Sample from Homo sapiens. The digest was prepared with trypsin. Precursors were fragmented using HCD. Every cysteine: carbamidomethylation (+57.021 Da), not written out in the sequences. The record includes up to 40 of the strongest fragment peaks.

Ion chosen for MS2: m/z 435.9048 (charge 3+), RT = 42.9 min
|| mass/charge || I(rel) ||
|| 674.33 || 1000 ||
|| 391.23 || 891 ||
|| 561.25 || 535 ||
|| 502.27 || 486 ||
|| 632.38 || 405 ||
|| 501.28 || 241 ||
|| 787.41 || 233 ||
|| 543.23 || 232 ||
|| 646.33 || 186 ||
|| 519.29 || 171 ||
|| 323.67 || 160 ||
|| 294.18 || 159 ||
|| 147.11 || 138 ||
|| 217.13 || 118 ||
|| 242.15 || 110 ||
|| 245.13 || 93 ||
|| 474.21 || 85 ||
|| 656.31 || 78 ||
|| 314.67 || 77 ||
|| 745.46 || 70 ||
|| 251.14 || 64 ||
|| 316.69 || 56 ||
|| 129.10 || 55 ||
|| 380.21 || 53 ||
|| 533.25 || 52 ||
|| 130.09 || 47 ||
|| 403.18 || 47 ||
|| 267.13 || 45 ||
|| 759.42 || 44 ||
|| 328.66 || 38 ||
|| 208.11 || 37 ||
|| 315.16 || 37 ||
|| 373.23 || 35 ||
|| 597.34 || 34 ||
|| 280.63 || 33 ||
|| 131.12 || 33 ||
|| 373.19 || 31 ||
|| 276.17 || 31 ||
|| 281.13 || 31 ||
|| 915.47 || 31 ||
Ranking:
#1 MRDASLLQPFK (prob. 0.99)
PTMs: none
Mass error: +1.1 ppm
Order not shown by the fragments: M1-D3
Ions assigned: b6 674.33, y3 391.23, b5 561.25, y4-NH3 502.27, y5 632.38, y4-H2O 501.28, b7 787.41, b5-H2O 543.23, a6 646.33, y4 519.29, y2 294.18, y1 147.11, PF-CO internal 217.13, LQ internal 242.15, PF internal 245.13, b4 474.21, b6-H2O 656.31, y6 745.46, y5 2+ 316.69, y1-H2O 129.10, a5 533.25, y1-NH3 130.09, b3 403.18, a7 759.42, b6-H2O 2+ 328.66, QPF internal 373.19, y2-H2O 276.17, b5 2+ 281.13, b8 915.47